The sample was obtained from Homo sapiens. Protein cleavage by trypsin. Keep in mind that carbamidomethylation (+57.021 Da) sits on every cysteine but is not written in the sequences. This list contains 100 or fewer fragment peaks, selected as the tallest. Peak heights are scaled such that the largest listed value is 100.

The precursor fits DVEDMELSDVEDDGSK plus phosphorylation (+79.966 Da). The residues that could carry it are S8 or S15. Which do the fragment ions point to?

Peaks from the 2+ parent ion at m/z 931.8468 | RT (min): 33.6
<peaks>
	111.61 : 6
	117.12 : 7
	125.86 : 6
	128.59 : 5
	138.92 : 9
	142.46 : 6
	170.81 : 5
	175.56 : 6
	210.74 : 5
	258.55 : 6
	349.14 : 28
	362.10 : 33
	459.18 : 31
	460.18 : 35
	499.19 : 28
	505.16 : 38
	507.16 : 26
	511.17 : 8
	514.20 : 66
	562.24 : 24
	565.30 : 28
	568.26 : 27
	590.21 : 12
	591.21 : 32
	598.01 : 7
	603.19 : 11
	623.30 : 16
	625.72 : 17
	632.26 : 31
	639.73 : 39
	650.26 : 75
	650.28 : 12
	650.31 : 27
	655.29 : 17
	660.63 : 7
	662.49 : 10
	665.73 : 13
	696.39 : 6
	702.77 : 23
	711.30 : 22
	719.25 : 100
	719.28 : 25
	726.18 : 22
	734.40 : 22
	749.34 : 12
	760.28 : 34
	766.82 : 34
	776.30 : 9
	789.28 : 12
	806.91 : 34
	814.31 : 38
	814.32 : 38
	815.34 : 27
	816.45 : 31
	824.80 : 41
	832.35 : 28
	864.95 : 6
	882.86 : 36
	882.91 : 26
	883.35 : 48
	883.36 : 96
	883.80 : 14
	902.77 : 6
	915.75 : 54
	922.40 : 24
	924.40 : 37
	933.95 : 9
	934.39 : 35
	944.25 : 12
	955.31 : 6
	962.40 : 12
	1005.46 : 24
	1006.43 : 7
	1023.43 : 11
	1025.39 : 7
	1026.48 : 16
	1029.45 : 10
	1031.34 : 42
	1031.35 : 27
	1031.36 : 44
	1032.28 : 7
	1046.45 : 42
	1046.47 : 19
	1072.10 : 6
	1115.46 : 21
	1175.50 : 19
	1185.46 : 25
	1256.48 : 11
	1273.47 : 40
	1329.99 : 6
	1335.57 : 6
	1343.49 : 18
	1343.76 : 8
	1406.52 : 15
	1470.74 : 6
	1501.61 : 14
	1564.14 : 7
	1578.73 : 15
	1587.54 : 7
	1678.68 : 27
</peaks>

The observation of y6 at 650.26 and y7 at 749.34 is consistent with S8 and inconsistent with S15. S8 bears the modification, and the peptide is DVEDMELS[Phospho]DVEDDGSK.

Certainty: 0.95
Peak assignments: y6 = 650.26 | y7 = 749.34 | y9 = 1031.36 | y11 = 1273.47 | y12 2+ = 702.77 | y13 2+ = 760.28 | y14 2+ = 824.80 | b4 = 459.18 | b5 = 590.21 | b6 = 719.25 | b7 = 832.35 | y6-H2O = 632.26 | y10-H3PO4 = 1046.47 | y11-H3PO4 = 1175.50 | y11-NH3 = 1256.48 | y13-H3PO4 2+ = 711.30 | b7-H2O = 814.32 | b10-H3PO4 = 1115.46 | precursor-H3PO4 2+ = 882.86